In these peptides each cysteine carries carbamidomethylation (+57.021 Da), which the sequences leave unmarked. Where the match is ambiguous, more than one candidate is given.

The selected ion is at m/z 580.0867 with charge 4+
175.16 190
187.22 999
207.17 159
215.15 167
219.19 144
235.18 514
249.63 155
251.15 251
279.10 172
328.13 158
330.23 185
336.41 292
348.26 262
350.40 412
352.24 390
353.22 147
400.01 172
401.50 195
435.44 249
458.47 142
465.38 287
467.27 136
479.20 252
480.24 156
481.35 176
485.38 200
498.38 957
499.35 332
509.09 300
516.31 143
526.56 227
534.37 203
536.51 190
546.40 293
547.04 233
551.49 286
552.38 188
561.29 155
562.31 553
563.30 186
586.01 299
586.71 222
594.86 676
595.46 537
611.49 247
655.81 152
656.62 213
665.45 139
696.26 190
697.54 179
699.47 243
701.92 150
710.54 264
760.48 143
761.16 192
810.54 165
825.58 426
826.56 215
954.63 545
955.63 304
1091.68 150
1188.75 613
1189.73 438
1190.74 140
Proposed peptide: TLHPLHVAFIPHEDVLPILR [99%]
Mods: none
Formula: C110H173N29O26
Monoisotopic mass: 2316.3107 Da
Mass error: +3.0 ppm
Matched intensity: 57%
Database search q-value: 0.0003
Protein: Aldehyde dehydrogenase domain-containing protein (Tb08.6H23.40, Q57U66)
Position in protein: 403-422
Protein's organism: Trypanosoma brucei
Measured neutral mass: 2316.318 Da
Order taken from the database: T1-L2, P4-L5, P17-L19
Marked peaks: y1 175.16, y4 498.38, y5 611.49, y6 710.54, y7 825.58, y8 954.63, y9 1091.68, y9(2+) 546.40, y10 1188.75, y10(2+) 594.86, y13(2+) 760.48, b2 215.15, b3 352.24, b5 562.31, b6 699.47, b6(2+) 350.40, b7(2+) 400.01, b8(2+) 435.44, b9(2+) 509.09, y4-NH3 481.35, a2 187.22, a5 or y14-H2O(3+) 534.37, y10-H2O(2+) or y15(3+) 586.01, y4 M+1 499.35, b5 M+1 563.30, y7 M+1 826.56, y8 M+1 955.63, y10 M+1 1189.73

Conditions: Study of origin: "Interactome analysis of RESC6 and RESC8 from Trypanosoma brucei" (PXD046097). Origin (species): Trypanosoma brucei. Sample conditions: strain: procyclic form 29-13; material: mitochondrial extract; extract: streptavidin pulldown of biotinylated proteins; genotype: RESC6-TurboID, RESC14 RNAi. Digestion protease: trypsin. Mass spectrometer Orbitrap Fusion Lumos, fragmentation HCD. Expect fragment mass errors of up to 0.5 m/z.